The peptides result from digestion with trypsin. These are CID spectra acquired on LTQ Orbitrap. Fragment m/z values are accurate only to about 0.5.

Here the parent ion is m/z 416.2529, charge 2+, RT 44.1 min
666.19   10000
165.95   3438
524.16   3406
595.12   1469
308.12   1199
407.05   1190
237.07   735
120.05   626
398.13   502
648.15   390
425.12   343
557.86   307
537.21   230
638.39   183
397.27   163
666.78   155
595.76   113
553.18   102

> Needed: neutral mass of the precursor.
Taking the proton mass 1.00728 off the m/z and then multiplying by 2 gives 830.491 Da.

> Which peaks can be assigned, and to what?
y1 = 165.95, y2 = 237.07, y3 = 308.12, b4 = 425.12, b5 = 524.16, b6 = 595.12, b7 = 666.19, b7-H2O = 648.15, imm F = 120.05

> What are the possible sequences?
LPTIVAAF (confidence 0.99)

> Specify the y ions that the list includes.
y1, y2 and y3.

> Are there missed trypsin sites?
None were missed.

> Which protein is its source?
Citrate synthase (citZ, Q9HNH4, Halobacterium salinarum), residues 131 to 138.